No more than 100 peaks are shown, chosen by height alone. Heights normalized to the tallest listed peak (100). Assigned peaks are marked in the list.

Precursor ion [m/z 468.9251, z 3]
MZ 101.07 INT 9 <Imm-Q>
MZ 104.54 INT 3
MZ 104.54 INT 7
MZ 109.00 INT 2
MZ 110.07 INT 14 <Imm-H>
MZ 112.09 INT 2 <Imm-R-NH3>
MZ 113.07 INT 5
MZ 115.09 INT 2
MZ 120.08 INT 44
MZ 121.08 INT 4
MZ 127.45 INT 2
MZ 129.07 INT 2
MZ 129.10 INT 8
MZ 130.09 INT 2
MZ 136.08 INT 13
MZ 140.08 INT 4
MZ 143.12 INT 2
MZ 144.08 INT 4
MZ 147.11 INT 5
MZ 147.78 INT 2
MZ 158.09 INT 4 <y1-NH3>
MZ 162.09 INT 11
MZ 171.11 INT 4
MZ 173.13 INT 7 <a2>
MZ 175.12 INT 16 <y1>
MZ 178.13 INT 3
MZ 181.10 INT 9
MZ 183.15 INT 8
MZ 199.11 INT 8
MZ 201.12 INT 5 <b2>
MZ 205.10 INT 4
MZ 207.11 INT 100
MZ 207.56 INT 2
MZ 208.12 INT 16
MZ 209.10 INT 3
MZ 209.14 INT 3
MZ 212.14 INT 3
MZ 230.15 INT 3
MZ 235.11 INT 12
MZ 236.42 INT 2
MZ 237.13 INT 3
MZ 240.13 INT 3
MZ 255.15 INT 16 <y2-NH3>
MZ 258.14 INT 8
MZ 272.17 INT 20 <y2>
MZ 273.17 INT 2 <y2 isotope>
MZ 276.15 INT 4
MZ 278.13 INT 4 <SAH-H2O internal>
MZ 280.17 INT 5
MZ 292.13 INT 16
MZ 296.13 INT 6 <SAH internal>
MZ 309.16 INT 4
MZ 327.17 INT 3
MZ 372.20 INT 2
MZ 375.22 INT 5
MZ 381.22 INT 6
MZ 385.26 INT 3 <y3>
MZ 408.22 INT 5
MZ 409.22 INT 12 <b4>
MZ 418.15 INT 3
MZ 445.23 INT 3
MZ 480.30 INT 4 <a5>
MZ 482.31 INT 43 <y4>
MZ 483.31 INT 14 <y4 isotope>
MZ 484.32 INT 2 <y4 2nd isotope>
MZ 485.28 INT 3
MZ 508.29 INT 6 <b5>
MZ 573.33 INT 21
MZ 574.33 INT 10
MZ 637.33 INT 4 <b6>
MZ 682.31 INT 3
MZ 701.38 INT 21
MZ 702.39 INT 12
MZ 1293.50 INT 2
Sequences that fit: {"LSAHVETGQPLPR": "99%"}
Formula: C61H101N19O19 | Theoretical neutral mass: 1403.7521 Da | Bond coverage: 8 of 12 | Protein match: oligopeptidase A (L490_2331, A0ABR4RG06) | Residues: 516-528

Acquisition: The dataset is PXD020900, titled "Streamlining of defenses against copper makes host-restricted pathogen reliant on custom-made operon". Biological source: Bordetella bronchiseptica. Sample details: material: cells; medium: Stainer-Scholte medium. Protein cleavage by trypsin. Source instrument: Q Exactive.